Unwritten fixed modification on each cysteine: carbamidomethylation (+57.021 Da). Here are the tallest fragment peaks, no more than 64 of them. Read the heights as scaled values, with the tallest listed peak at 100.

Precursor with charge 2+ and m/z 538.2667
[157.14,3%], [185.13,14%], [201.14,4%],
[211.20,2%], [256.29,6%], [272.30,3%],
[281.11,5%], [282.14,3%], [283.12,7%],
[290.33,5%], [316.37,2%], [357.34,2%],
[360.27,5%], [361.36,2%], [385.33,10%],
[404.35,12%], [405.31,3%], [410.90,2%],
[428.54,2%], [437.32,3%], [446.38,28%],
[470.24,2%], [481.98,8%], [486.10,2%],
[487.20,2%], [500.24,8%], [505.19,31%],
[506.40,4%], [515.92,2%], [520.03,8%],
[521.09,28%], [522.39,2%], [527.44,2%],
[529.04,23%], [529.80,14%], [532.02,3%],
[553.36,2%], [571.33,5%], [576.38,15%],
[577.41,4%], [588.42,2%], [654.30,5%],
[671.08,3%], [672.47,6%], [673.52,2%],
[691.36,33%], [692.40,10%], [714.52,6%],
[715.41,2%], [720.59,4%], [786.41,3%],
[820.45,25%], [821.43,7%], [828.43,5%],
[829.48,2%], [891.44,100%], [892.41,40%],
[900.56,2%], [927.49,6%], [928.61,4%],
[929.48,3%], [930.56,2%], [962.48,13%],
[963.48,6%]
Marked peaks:
- a2, 157.14
- b2, 185.13
- b3, 256.29
- y2-H2O, 272.30
- y2, 290.33
- b4, 385.33
- y3, 404.35
- y3 iso1, 405.31
- y8(2+), 446.38
- b5, 500.24
- y4, 505.19
- precursor-H2O(2+), 529.04
- b6, 571.33
- y5, 576.38
- y5 iso1, 577.41
- b7-H2O, 654.30
- b7, 672.47
- y6, 691.36
- y6 iso1, 692.40
- b8, 786.41
- y7, 820.45
- y7 iso1, 821.43
- y8, 891.44
- y8 iso1, 892.41
- y9, 962.48
- y9 iso1, 963.48
Candidate: LAAEDATNE(me)K - 90%
Mods: methylation on E9 | Calculated monoisotopic mass: 1074.5193 Da | Precursor mass error: -0.4 ppm | Matched intensity: 73% | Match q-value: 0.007 | Protein's organism: Mus musculus

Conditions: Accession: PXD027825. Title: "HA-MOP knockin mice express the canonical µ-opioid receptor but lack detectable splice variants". This sample is of Mus musculus origin. Experimental condition: material: brain HA immunoprecipitate, HA-MOP gel band; genotype: HA-MOP knock-in (HA-tagged Oprm1); treatment: fentanyl; dose: 300 µg/kg i.p; time: 15 min; extract: anti-HA immunoprecipitation, in-gel tryptic digest. Enzyme used for proteolysis: trypsin. Mass spectrometer: LTQ Orbitrap Velos. Fragmentation method: CID. Fragment tolerance: 0.5 m/z.